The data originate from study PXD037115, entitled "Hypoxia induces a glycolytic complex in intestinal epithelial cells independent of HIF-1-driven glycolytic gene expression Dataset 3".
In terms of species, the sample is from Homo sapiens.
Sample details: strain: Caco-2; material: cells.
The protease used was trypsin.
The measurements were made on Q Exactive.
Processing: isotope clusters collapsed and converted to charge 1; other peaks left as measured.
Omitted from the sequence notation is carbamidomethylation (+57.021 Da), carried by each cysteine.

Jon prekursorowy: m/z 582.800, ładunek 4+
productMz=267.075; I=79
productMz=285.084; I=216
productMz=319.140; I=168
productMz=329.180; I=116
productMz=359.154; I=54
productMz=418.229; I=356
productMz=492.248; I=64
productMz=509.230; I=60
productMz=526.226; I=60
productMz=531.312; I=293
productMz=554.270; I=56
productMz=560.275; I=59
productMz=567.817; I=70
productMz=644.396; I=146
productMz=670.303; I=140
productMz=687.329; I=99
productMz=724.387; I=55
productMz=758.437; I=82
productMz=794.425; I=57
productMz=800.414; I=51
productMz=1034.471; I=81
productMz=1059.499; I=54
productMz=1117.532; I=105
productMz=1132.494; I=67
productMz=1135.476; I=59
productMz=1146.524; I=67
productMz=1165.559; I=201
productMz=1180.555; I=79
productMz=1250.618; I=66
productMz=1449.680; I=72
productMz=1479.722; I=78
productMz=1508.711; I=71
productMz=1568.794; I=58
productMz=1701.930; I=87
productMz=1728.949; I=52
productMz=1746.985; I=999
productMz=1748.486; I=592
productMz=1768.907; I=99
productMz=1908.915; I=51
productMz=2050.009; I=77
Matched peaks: y4 at 418.229 | y5 at 531.312 | y6 at 644.396 | y7 at 758.437 | y17 at 1768.907 | b3 at 319.140 | b5 at 560.275 | y3-H2O at 329.180 | y15-H2O at 1568.794 | b11-NH3 at 1180.555 | internal KDD at 359.154
Suggested sequence: NGFIQS(-h2o)LKDDPSQSANLLAEAK 10%; else NGFIQSLKDDPS(-h2o)QSANLLAEAK 10%; else NGFIQSLKDDPSQS(-h2o)ANLLAEAK 10%; else NGFIQSLKD(-h2o)DPSQSANLLAEAK 5%
Localization is not certain.